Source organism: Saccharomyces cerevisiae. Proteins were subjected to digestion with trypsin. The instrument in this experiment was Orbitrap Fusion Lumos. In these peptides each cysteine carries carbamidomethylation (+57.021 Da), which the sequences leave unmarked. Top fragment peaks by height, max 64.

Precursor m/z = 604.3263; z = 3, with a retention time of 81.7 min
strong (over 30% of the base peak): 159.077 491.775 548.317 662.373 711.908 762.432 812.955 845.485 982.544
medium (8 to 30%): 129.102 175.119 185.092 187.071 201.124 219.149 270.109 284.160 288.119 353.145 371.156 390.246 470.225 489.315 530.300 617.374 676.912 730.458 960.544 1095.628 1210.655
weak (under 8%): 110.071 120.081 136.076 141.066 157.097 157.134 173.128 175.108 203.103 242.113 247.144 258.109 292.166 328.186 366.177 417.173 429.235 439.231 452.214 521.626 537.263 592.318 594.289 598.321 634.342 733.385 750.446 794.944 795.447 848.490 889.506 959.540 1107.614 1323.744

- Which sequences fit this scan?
  DATTVIDIHDLQVSKR (confidence 99%)

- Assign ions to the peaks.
  - imm. H, 110.07
- a_2, 159.08
- internal TV-CO, 173.13
- internal TT-CO, 175.11
- y_1, 175.12
- internal TT-H2O, 185.09
- b_2, 187.07
- internal TV, 201.12
- internal TT, 203.10
- b_3-H2O, 270.11
- b_3, 288.12
- internal VID, 328.19
- internal DIH, 366.18
- b_4-H2O, 371.16
- y_3, 390.25
- internal TVID, 429.24
- b_5-H2O, 470.23
- y_4, 489.32
- y_8++, 491.78
- y_9++, 548.32
- precursor-H2O+++, 598.32
- y_5, 617.37
- y_11++, 662.37
- y_12++, 711.91
- y_6, 730.46
- y_13++, 762.43
- y_14++, 812.96
- y_7, 845.49
- y_8, 982.54
- y_9, 1095.63
- y_10, 1210.66
- y_11, 1323.74

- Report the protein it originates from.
  Shugoshin (SGO1, Q08490), residues 396 to 411.